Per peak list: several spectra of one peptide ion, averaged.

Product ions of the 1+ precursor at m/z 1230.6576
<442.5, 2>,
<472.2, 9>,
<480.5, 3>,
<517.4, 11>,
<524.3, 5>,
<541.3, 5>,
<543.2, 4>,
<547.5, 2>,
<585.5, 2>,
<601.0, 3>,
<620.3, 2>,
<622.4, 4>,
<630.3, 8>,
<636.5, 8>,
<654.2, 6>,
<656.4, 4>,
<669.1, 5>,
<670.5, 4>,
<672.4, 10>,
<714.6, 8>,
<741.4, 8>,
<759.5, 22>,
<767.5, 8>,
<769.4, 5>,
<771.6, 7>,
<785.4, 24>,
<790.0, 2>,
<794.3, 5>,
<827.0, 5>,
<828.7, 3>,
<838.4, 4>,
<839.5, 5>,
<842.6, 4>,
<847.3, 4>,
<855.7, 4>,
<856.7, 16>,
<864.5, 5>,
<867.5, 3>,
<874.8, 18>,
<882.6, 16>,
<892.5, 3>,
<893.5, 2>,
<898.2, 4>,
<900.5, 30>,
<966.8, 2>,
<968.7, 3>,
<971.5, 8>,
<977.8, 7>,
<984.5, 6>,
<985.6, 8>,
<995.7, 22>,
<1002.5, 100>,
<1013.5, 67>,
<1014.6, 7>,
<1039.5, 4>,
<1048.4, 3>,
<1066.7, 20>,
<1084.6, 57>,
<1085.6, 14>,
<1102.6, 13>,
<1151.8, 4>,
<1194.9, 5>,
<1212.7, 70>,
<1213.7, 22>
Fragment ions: b4 (472.2), y5 (517.4), b6 (714.6), y7-H2O (741.4), y7 (759.5), b8-H2O (882.6), b8 (900.5), b9-H2O (995.7), y9 (1002.5), b9 (1013.5), b9 iso1 (1014.6), b10-H2O (1066.7), b10 (1084.6), b10 iso1 (1085.6), p-H2O (1212.7)
Best match: LDKDELGEIAK 99%
Modifications: none
Calculated monoisotopic mass: 1229.6503 Da
Matched intensity: 61%
Organism: Escherichia coli

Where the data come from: The sample analysed here came from Escherichia coli. How were the ions fragmented? By CID. The fragment scans are low resolution (about ±0.5 m/z).